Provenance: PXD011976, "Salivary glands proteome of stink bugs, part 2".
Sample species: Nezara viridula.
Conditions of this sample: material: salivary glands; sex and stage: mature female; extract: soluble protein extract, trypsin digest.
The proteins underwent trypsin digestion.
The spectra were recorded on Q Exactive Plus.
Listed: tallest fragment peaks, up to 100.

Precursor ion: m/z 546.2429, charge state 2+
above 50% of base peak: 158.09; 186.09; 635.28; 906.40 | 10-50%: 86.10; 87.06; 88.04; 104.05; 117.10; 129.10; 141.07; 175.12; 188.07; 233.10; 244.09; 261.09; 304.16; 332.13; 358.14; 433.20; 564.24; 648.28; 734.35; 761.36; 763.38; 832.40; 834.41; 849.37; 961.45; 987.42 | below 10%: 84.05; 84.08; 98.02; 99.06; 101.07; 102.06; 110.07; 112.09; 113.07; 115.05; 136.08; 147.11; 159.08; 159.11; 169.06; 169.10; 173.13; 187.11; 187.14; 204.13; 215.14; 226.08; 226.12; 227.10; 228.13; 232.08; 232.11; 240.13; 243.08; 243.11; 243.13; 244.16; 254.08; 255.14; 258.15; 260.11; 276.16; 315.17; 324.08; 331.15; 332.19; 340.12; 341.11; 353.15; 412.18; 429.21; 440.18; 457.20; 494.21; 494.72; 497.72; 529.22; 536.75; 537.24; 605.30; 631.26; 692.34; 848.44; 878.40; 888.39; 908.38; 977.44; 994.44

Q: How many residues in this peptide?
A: Residue count: 10.

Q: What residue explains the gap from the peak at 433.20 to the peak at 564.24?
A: The spacing comes out at 131.04. That corresponds to methionine (M), residue mass 131.04.

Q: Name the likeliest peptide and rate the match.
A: NAGDVAMEER
Reliability: 99%

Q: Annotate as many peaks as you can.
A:
m/z 158.09: a2
m/z 906.40: y8
m/z 635.28: y5
m/z 186.09: b2
m/z 734.35: y6
m/z 88.04: immonium D
m/z 104.05: immonium M
m/z 564.24: y4
m/z 233.10: internal ME-CO
m/z 261.09: internal ME
m/z 175.12: y1
m/z 358.14: b4
m/z 304.16: y2
m/z 849.37: y7
m/z 87.06: a1
m/z 244.09: internal AGD
m/z 433.20: y3
m/z 332.13: internal AME
m/z 341.11: b4-NH3
m/z 977.44: y9
m/z 226.08: b3-NH3
m/z 537.24: prec-H2O^2
m/z 243.08: internal ME-H2O
m/z 243.11: b3
m/z 84.05: immonium E-H2O
m/z 169.06: b2-NH3
m/z 429.21: a5
m/z 888.39: y8-H2O
m/z 440.18: b5-NH3
m/z 457.20: b5
m/z 102.06: immonium E
m/z 112.09: immonium R-NH3
m/z 340.12: b4-H2O

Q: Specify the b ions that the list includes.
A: b2, b3, b4 and b5.

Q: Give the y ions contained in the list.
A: y1, y2, y3, y4, y5, y6, y7, y8 and y9.

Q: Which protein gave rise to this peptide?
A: WD repeat-containing protein 43 (NEZAVI_LOCUS6010, A0A9P0H5G8), residues 369 to 378.